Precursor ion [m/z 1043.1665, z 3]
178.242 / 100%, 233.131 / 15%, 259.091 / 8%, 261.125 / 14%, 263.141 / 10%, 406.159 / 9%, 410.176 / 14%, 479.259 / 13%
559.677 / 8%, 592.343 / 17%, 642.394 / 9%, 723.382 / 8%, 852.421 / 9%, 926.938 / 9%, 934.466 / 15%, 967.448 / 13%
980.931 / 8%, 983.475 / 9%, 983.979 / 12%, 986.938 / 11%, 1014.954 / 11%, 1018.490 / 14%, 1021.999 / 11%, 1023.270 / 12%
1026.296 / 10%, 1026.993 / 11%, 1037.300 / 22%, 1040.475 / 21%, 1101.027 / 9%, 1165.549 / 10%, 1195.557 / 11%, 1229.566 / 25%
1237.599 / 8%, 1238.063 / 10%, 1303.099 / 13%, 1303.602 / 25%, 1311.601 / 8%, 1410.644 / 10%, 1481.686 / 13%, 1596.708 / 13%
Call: VIEHIMEDLDTNADKQLSFEEFIM[Oxidation]LM
Confidence: 65%
Could also be: VIEHIMEDLDTNADKQLSFEEFIMLM[Oxidation], probability 25%
Fragment assignments (first sequence): y2 (263.141) | y3 (410.176) | b4 (479.259) | b5 (592.343) | b6 (723.382) | b7 (852.421) | b8 (967.448) | b10 (1195.557) | b12 (1410.644) | b13 (1481.686) | b14 (1596.708) | b16^2 (926.938) | b17^2 (983.475) | b18^2 (1026.993) | b21^2 (1229.566) | b22^2 (1303.099) | b18-NH3^2 (1018.490) | internal FEE (406.159) | b17^2 iso1 (983.979) | b22^2 iso1 (1303.602)

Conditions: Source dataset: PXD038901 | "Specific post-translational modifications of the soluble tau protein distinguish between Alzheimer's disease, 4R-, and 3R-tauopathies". Derived from Homo sapiens. Sarkosyl fractionation of cortex; soluble tau immunoprecipitated (HJ8.7), insoluble pellet urea-solubilised; trypsin digestion; nanoLC C18, Orbitrap Fusion Lumos, DDA HCD for PTMs and SureQuant PRM with AQUA peptides for isoforms. Sample details: material: post mortem brain cortex. Proteolysis: trypsin. The instrument in this experiment was Orbitrap Fusion Lumos; ions were fragmented by HCD.